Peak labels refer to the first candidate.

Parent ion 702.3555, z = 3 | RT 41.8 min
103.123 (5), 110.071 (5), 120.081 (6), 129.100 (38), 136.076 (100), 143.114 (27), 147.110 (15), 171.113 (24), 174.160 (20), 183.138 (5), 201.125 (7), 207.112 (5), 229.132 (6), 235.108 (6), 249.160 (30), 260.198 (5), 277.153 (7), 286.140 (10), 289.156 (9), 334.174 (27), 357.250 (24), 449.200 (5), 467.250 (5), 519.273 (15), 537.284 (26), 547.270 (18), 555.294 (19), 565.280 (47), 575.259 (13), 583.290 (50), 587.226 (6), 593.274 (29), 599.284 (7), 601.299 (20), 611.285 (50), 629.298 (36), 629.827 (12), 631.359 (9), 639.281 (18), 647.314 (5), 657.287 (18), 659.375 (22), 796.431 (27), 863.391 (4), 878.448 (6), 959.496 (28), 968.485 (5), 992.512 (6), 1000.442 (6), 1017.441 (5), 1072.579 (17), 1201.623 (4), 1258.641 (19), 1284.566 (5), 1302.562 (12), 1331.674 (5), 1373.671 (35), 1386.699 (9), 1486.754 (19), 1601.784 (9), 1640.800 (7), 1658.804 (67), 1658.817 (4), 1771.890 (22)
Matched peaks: 260.198 -> y2; 357.250 -> y3; 659.375 -> y6; 796.431 -> y7; 959.496 -> y8; 1072.579 -> y9; 1201.623 -> y10; 1258.641 -> y11; 629.827 -> y11(2+); 1373.671 -> y12; 1486.754 -> y13; 1601.784 -> y14; 1658.804 -> y15; 1771.890 -> y16; 171.113 -> b2; 334.174 -> b3; 1640.800 -> y15-H2O; 601.299 -> b6-H2O; 207.112 -> internal AY-CO; 235.108 -> internal AY; 249.160 -> internal YI-CO; 277.153 -> internal YI; 286.140 -> internal IGD; 449.200 -> internal YIGD; 110.071 -> H immonium; 136.076 -> Y immonium
Candidate: VAYIGDIDGELYHSSQPLK
Confidence: almost certain
Mods: none | Theoretical neutral mass: 2104.0477 Da | Cleavages seen: 14 of 18

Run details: The proteins were cleaved with trypsin.